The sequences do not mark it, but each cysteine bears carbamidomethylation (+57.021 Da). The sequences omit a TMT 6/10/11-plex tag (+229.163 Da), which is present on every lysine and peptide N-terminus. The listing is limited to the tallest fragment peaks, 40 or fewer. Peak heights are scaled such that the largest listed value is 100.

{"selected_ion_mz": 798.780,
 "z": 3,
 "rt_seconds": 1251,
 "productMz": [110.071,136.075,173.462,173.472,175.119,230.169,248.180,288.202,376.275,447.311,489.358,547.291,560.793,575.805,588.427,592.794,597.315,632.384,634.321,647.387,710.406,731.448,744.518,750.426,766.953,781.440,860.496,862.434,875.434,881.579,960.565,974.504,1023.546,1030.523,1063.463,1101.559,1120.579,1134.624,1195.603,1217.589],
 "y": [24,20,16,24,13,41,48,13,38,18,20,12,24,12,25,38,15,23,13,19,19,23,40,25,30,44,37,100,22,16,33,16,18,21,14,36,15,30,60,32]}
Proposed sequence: STESLDPAAPVTDHGVVLK (confident, 99%)
PTMs: only the fixed ones
Elemental formula: C100[13C]8H178N24[15N]2O34
Intensity explained: 40%
Cleavages seen: 10 of 18
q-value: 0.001
Precursor neutral mass: 2393.318 Da
Order not fixed by the main ion series: S1-E3, L5-D6, P7-A8, P10-D13, G15-V16
Fragment annotation:
  376.28 y1
  489.36 y2
  588.43 y3
  744.52 y5
  881.58 y6
  647.39 y10^2
  766.95 y13^2
  547.29 b3
  634.32 b4
  862.43 b6
  1030.52 b8
  1101.56 b9
  110.07 imm H
  230.17 intact tag

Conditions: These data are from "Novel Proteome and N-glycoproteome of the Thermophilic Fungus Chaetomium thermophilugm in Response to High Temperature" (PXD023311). The sample comes from Thermochaetoides thermophila. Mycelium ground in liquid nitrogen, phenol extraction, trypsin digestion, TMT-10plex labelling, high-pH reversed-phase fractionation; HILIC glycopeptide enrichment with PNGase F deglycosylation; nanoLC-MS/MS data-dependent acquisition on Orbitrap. Experimental condition: strain: CGMCC 3.17990; material: mycelium; medium: CCM medium; time: 3 days growth; temperature: 30, 50 and 55 °C mixed in one TMT set; fraction: 13. Proteolytic enzyme: trypsin. The fragmentation method was HCD, and the measurements were made on Q Exactive Plus.